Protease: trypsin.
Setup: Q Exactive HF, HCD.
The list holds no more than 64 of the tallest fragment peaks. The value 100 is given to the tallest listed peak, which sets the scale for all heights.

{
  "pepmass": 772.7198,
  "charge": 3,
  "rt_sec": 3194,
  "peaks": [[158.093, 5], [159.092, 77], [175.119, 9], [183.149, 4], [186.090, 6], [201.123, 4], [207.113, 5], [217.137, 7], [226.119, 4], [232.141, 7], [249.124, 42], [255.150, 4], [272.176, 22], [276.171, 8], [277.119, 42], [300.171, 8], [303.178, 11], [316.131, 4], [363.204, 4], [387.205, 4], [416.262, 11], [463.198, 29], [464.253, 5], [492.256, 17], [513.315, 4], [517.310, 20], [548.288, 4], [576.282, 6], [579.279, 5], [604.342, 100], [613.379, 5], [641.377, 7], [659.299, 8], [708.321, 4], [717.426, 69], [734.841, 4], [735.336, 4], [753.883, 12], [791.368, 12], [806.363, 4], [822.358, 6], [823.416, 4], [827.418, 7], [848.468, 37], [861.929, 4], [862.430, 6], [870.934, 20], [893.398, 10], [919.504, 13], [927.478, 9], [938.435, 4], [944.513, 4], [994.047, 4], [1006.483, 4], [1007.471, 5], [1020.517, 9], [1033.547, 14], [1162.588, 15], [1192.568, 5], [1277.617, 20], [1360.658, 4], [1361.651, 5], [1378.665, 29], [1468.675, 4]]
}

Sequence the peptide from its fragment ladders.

Precursor m/z 772.7198 at 3+ works out to 2315.138 Da neutral mass.

y ions: C-terminus first, starting mass water plus a proton (19.018):
y1 175.119: +156.101 = R
y2 232.141: +57.022 = G
y3 303.178: +71.037 = A
y4 416.262: +113.084 = L/I
y5 517.310: +101.048 = T
y6 604.342: +87.032 = S
y7 717.426: +113.084 = L/I
y8 848.468: +131.042 = M
y9 919.504: +71.036 = A
y10 1033.547: +114.043 = N
y11 1162.588: +129.041 = E
y12 1277.617: +115.029 = maybe D
y13 1378.665: +101.048 = T
Difference between MH+ and the last y ion: 937.48 = a gap (residues unknown)

b series read N-terminus first; origin at a proton (1.007):
b2 277.119: +276.112 = tentatively E + F, order unknown
b3 463.198: +186.079 = W
b4 576.282: +113.084 = L/I
b? 1468.675: +892.393 = a gap (residues unknown)

Joining the ladders at b 576.282 and y 1378.665: 362.21 = a gap (residues unknown)

Together the steps give <gap 276.112>WL<gap 362.21>T<gap 115.029>ENAMLSTLAGR, with each open stretch written as its mass. Each L may be isoleucine.

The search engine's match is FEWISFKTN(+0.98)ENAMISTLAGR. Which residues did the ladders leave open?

- FE: calculated 276.111, observed 276.112
- SFK: calculated 362.195, observed 362.21
- N(+0.98): calculated 115.027, observed 115.029
Calculated mass 2315.126 Da; observed 2315.138 Da.

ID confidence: confident, 99%
Fragment ions: 175.119: y1, 232.141: y2, 303.178: y3, 416.262: y4, 517.310: y5, 604.342: y6, 717.426: y7, 848.468: y8, 919.504: y9, 1033.547: y10, 1162.588: y11, 1277.617: y12, 1378.665: y13, 753.883: y14²⁺, 827.418: y15²⁺, 870.934: y16²⁺, 927.478: y17²⁺, 1020.517: y18²⁺, 277.119: b2, 463.198: b3, 576.282: b4, 1468.675: b12, 734.841: b12²⁺, 158.093: y1-NH3, 1360.658: y13-H2O, 861.929: y16-H2O²⁺, 249.124: a2, 548.288: a4, 201.123: internal IS, 272.176: internal WI-CO, 276.171: internal FK, 300.171: internal WI, 316.131: internal EW, 363.204: internal SFK, 387.205: internal WIS, 464.253: internal SFKT, 159.092: Imm-W, 735.336: b12²⁺ isotope, 862.430: y16-H2O²⁺ isotope, 1361.651: y13-H2O isotope